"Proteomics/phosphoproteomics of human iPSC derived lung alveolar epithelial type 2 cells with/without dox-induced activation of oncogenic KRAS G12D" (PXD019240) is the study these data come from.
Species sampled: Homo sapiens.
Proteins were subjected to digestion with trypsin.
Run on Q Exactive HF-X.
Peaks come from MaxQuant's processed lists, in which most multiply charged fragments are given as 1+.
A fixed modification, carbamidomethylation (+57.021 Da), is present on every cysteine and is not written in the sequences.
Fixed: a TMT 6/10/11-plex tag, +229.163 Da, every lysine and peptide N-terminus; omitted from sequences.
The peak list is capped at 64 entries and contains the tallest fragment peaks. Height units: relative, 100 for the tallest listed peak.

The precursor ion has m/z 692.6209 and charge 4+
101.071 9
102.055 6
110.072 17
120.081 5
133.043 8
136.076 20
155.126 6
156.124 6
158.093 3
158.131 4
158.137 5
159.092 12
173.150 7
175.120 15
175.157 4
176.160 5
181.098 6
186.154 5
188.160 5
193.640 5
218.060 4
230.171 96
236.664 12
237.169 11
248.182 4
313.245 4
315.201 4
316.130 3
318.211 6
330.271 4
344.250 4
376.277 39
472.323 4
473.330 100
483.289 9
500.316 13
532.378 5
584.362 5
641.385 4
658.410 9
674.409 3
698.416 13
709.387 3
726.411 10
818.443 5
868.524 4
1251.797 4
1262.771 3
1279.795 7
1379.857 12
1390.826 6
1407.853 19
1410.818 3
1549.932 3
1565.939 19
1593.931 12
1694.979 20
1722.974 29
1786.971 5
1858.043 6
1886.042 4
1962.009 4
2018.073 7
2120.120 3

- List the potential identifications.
  RNPEM[Oxidation]LKQWEYCGQPK
Match probability: 98%
Alternatives: nothing close

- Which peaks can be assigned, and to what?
  376.277 -> y1, 473.330 -> y2, 237.169 -> y2^2, 658.410 -> y4, 818.443 -> y5, 193.640 -> b1^2, 500.316 -> b2, 726.411 -> b4, 1786.971 -> b10, 584.362 -> y3-17, 641.385 -> y4-17, 483.289 -> b2-17, 709.387 -> b4-17, 1279.795 -> b7-64, 1407.853 -> b8-64, 1593.931 -> b9-64, 1722.974 -> b10-64, 1886.042 -> b11-64, 472.323 -> a2, 698.416 -> a4, 101.071 -> imm(Q), 102.055 -> imm(E), 133.043 -> imm(C(cam)), 136.076 -> imm(Y), 159.092 -> imm(W), 230.171 -> intact tag

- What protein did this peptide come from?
  Peptidyl-tRNA hydrolase 2, mitochondrial (PTRH2, Q9Y3E5), residues 100 to 115.

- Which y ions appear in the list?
  y1, y2, y4 and y5.

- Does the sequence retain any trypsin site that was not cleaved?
  No cut occurred after R1 and K7, so the count is 2.